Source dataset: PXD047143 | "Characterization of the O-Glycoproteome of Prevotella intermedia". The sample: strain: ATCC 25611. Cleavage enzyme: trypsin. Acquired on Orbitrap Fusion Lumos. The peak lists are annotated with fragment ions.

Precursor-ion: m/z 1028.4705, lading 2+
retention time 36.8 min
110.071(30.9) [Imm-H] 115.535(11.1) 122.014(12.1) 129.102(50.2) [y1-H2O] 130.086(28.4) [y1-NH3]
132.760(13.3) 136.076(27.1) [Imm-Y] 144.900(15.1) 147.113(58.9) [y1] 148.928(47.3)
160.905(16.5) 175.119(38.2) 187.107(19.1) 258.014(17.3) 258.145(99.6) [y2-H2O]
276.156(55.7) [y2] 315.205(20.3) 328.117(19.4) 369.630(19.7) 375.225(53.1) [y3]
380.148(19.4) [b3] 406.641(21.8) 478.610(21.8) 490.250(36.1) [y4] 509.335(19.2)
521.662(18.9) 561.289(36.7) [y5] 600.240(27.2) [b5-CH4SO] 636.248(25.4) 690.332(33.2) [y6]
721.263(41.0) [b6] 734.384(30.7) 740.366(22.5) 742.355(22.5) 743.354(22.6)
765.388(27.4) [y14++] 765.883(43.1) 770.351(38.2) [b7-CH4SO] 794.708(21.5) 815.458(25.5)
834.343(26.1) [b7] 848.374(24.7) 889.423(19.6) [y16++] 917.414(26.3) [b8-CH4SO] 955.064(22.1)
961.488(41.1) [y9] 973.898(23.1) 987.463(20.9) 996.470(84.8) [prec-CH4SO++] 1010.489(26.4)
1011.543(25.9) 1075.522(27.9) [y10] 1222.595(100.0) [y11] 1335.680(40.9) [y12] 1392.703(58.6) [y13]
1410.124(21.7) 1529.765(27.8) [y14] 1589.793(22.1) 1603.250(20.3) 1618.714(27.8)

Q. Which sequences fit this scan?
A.
* YDTM[Oxidation]HGIFNGTIEADVEK 99%

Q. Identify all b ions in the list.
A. b3, b6 and b7.

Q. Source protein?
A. Glyceraldehyde-3-phosphate dehydrogenase (gap, A0A0S3UIF6), residues 49 to 66; it is shared, with other genes numbering 1.

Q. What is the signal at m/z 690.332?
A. m/z 690.332 corresponds to y6, i.e. the last 6 residues (EADVEK), charge 1+.